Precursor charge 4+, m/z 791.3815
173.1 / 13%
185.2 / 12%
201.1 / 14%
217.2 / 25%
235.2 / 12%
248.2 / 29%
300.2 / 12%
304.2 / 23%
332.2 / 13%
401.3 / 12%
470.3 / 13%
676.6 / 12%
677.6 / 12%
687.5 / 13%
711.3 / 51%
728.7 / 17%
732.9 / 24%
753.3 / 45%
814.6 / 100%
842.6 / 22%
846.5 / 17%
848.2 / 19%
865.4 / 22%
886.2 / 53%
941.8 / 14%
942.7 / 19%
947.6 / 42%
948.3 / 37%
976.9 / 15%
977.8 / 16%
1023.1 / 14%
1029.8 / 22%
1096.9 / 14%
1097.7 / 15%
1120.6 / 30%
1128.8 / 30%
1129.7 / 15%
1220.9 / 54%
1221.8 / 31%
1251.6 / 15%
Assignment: FSSPDSTPSPTSSLSSEDKQHLAVELADTK via the M+1 peak [weak, 45%]; FSSPDSTPSPTSSLSSEDKQ(deam)HLAVELADTK [very weak, 35%]; something unlisted [very weak, 20%]
The extra dalton could be deamidation or an isotope peak.
Peak annotations (first sequence):
b2-H2O	217.2
b2	235.2
y2	248.2
b3-H2O	304.2
y15++	842.6
y8	846.5
y16++	886.2
y17++	942.7
y27+++	947.6
y28+++ or y18-H2O++	976.9
y19++	1029.8
y21++	1128.8
y23++	1220.9

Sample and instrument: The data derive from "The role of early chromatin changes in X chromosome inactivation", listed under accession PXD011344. organism=Mus musculus. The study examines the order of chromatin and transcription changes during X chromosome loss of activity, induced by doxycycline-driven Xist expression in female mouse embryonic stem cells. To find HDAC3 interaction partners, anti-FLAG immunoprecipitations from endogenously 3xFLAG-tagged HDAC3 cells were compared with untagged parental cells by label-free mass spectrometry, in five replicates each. Recorded for this sample: strain: TX1072 female embryonic stem cell line or derived clone; material: embryonic stem cell nuclear extract; extract: anti-FLAG immunoprecipitation, on-bead digest. The proteins had been digested by trypsin. MS2 spectra: HCD, acquired on Orbitrap Fusion. Fragment tolerance: 0.5 m/z.